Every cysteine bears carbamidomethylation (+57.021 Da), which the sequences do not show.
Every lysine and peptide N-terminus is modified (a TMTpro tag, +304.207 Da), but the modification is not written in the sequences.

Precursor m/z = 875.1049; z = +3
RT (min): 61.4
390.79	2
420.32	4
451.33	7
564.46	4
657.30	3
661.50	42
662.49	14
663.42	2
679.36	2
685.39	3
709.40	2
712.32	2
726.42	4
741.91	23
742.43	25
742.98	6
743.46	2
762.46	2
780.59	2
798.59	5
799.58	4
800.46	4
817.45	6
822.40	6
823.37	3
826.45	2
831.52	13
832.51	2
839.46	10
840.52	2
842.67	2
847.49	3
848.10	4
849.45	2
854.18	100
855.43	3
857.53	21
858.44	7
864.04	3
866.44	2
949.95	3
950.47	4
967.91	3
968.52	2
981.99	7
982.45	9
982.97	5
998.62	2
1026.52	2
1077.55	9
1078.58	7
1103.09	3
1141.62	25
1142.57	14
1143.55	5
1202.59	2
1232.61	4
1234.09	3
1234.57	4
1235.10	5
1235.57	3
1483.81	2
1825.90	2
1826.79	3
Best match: DSATM(+15.99)SLDPEEEAEHPIK
Chance of being right: 99%
Could also be: none
Monoisotopic mass: 2622.2980 Da
Mass error: -2.0 ppm
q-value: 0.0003
Source protein: Protein-glutamine gamma-glutamyltransferase E (TGM3, Q08188)
Position in protein: 537-554
Observed mass: 2622.293 Da
Identified fragments:
m/z 420.32: b(1)
m/z 451.33: y(1)
m/z 564.46: y(2)
m/z 661.50: y(3)
m/z 662.49: y(3) isotope
m/z 679.36: b(4)
m/z 741.91: y(10)²⁺
m/z 780.59: y(4)-H2O
m/z 798.59: y(4)
m/z 826.45: b(5)
m/z 981.99: b(15)²⁺
m/z 998.62: y(6)
m/z 1026.52: b(7)
m/z 1141.62: b(8)
m/z 1142.57: b(8) isotope
m/z 1825.90: b(14)
m/z 1826.79: b(14) isotope

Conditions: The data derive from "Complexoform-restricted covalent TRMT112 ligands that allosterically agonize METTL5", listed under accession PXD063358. Species: Homo sapiens. Ramos cells treated with competitors (50 µM, 3 h) then alkyne probes (10 µM, 1 h); lysate click-conjugated to biotin-azide, streptavidin-enriched, on-bead trypsin digest, TMT labelled, fractionated; C18 nanoLC, Orbitrap MS3-based TMT quantification. Sample details: strain: Ramos; material: cells; extract: streptavidin enrichment of probe-labelled proteins (protein-directed ABPP); method: TMT multiplex, MS3, Orbitrap; multiplexed conditions: DMSO or competitors FWG-1A, FWG-1B, FWG-2A, FWG-2B (50 µM, 3 h) followed by alkyne probes FWG-3A, FWG-3B, FWG-4A, FWG-4B (10 µM, 1 h); fraction: 03. Digestion was done with trypsin. The peptide ions were fragmented by CID. Expect fragment mass errors of up to 0.5 m/z.